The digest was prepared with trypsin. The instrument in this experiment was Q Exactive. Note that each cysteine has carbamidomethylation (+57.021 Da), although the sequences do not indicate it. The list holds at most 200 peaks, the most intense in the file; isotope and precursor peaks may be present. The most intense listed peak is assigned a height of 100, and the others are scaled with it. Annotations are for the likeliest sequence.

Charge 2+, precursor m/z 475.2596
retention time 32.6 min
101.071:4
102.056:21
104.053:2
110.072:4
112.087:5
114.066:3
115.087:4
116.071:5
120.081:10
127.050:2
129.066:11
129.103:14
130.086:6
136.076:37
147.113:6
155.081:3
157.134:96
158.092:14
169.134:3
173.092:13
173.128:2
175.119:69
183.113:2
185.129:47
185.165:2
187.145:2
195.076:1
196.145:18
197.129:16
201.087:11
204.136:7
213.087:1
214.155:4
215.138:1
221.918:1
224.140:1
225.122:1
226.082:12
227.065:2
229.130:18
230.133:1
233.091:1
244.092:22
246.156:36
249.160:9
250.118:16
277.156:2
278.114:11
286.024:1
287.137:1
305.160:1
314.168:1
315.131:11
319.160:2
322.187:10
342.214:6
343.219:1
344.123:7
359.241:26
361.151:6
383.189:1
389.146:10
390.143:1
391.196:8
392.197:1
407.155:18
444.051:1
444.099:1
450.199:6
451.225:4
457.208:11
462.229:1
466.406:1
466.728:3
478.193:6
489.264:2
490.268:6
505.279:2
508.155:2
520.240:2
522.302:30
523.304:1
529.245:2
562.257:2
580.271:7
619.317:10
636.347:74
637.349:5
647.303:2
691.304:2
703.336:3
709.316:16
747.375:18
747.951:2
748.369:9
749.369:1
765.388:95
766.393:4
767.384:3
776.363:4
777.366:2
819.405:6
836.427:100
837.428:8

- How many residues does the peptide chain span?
  8 residues.

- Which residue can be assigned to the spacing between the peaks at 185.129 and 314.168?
  Subtraction gives 129.039, which matches the residue mass of glutamate (E) (129.043).

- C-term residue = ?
  Arginine (R)

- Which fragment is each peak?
  - 175.119: y(1) +R
- 246.156: y(2) +A
- 359.241: y(3) +I
- 522.302: y(4) +Y
- 636.347: y(5) +N
- 765.388: y(6) +E
- 836.427: y(7) +A
- 185.129: b(2) +LA
- 314.168: b(3) +E
- 158.092: y(1)-NH3
- 229.130: y(2)-NH3
- 342.214: y(3)-NH3
- 505.279: y(4)-NH3
- 619.317: y(5)-NH3
- 747.375: y(6)-H2O
- 748.369: y(6)-NH3
- 819.405: y(7)-NH3
- 157.134: a(2)
- 173.092: internal-AE-CO
- 201.087: internal-AE
- 226.082: internal-EN-H2O
- 244.092: internal-EN
- 249.160: internal-YI-CO
- 250.118: internal-NY-CO
- 277.156: internal-YI
- 278.114: internal-NY
- 315.131: internal-AEN
- 389.146: internal-ENY-H2O
- 391.196: internal-NYI
- 407.155: internal-ENY
- 478.193: internal-AENY
- 520.240: internal-ENYI
- 102.056: Imm-E
- 112.087: Imm-R-NH3
- 136.076: Imm-Y
- 230.133: y(2)-NH3 isotope
- 343.219: y(3)-NH3 isotope
- 392.197: internal-NYI isotope
- 523.304: y(4) isotope
- 637.349: y(5) isotope
- 749.369: y(6)-NH3 isotope
- 766.393: y(6) isotope
- 837.428: y(7) isotope

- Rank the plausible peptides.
    LAENYIAR, probability 0.99

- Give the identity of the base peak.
  The m/z 836.427 peak is y(7), meaning the last 7 residues (AENYIAR), charge 1+.

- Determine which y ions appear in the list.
  y1, y2, y3, y4, y5, y6 and y7.

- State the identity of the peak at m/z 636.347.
  What appears at m/z 636.347 is y(5), namely the last 5 residues (NYIAR), charge 1+.